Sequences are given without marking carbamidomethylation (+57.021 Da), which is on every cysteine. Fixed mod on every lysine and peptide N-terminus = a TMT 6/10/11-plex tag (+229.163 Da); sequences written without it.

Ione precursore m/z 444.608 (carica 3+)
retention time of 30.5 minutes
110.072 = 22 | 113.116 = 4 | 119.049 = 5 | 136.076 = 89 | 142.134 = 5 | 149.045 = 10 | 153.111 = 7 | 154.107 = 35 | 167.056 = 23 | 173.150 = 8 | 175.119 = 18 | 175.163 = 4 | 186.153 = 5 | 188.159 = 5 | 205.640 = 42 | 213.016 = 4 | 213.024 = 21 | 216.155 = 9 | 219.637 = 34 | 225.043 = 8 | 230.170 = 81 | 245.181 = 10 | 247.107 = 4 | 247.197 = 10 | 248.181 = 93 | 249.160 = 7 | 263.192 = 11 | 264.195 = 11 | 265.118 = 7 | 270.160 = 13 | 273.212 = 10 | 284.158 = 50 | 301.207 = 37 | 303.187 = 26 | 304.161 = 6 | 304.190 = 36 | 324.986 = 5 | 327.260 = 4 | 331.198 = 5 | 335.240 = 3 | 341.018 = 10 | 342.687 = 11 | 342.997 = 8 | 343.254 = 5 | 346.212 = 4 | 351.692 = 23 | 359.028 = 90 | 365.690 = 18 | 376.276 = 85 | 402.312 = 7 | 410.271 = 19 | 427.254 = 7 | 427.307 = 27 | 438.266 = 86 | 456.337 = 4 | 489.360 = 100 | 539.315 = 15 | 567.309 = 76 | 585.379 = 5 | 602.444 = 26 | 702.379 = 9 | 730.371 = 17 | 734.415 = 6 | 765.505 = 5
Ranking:
* AHEYIIK [99%]
PTMs: only the fixed ones; Chemical formula: C57[13C]8H104N12[15N]2O15; Calculated mass: 1330.8015 Da; Bonds covered: 6 of 6; Source protein: Sulfate adenylyltransferase (sat, Q31RJ2); Measured neutral mass: 1330.802 Da; Order taken from the database: none
Peak labels: 110.072 = imm H; 136.076 = imm Y; 219.637 = b2^2; 230.170 = tag ion; 245.181 = y2^2; 273.212 = a1; 284.158 = b3^2; 301.207 = b1; 365.690 = b4^2; 376.276 = y1; 410.271 = a2; 438.266 = b2; 489.360 = y2; 539.315 = a3; 567.309 = b3; 602.444 = y3; 702.379 = a4; 730.371 = b4; 765.505 = y4

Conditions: Sample: Synechococcus elongatus PCC 7942 = FACHB-805. Digestion of the proteins employed trypsin.